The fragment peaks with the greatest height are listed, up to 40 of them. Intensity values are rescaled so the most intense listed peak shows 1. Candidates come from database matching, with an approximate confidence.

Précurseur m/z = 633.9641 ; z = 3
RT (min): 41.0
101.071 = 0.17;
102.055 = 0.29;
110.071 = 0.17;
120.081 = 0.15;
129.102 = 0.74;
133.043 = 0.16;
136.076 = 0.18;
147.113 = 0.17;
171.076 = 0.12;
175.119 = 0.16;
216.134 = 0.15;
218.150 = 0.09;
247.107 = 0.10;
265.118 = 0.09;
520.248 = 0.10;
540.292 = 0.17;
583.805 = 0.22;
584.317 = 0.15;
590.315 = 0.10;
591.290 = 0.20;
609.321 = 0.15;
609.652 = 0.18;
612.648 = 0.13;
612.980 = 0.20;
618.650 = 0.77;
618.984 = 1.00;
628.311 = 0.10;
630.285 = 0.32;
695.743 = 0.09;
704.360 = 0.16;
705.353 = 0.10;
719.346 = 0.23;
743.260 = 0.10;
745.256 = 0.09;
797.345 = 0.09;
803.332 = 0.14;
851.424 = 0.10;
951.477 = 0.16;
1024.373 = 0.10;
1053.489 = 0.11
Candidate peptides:
#1 YRAEAQQN[Deamidated]SFNATEAAK [95%]
Formula: C80H122N24O30
Precursor error: -2.8 ppm
Matched intensity: 36%
Cleavages seen: 9 of 16
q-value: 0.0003
Order taken from the database: Y1-E4, N8-S9, A12-A15
Ions assigned: 147.11: y1, 218.15: y2, 590.32: y6, 704.36: y7, 851.42: y8, 1053.49: y10, 520.25: b4, 591.29: b5, 719.35: b6, 129.10: y1-H2O, 797.35: b14-H2O^2, 101.07: immonium Q, 102.06: immonium E, 120.08: immonium F, 136.08: immonium Y

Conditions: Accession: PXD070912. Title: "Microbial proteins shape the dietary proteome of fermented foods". Recorded for this sample: material: tempeh; extract: SDS lysate, S-Trap tryptic peptides. Proteolysis was carried out with trypsin. Instrument and fragmentation method: Orbitrap Exploris 480, HCD.